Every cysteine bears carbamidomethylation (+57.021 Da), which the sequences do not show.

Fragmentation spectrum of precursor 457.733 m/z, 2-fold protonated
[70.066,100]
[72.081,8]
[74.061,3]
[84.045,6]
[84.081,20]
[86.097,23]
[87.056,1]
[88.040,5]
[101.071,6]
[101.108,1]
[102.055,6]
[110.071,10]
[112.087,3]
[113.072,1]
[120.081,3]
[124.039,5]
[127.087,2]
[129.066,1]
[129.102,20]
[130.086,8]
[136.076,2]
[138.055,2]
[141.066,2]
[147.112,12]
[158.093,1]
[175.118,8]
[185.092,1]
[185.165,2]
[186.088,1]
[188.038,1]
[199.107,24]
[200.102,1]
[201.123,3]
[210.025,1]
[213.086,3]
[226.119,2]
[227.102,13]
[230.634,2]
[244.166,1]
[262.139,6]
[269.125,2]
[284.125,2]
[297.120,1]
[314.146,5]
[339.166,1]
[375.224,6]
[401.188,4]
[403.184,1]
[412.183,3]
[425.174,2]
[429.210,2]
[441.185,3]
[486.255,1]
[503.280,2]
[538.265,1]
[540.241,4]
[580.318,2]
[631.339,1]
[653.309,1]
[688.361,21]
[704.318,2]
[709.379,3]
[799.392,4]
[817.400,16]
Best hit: PEGGAQLDK, almost certain
PTMs: none | Calculated monoisotopic mass: 913.4505 Da | Cleavages seen: 7 of 8 | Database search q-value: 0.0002 | Protein's organism: Mus musculus | Neutral mass: 913.451 Da | Order not shown by the fragments: G4-A5
Fragment assignments:
147.112  y1
262.139  y2
375.224  y3
503.280  y4
631.339  y6
688.361  y7
817.400  y8
227.102  b2
284.125  b3
412.183  b5
540.241  b6
129.102  y1-H2O
130.086  y1-NH3
486.255  y4-NH3
799.392  y8-H2O
199.107  a2
129.066  internal GA
186.088  internal GGA
200.102  internal AQ
314.146  internal GGAQ
70.066  imm. P
84.045  imm. E-H2O
84.081  imm. K-NH3
86.097  imm. L/I
88.040  imm. D
101.071  imm. Q
101.108  imm. K
102.055  imm. E

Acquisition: Organism of origin: Mus musculus. Recorded for this sample: strain: Pkd1 flox/flox; Pax8rtTA; TetOCre; material: primary kidney cell culture; extract: anti-Anks3 immunoprecipitate, 75 kDa gel band. Proteolysis: trypsin. Instrument for these spectra: Q Exactive Plus.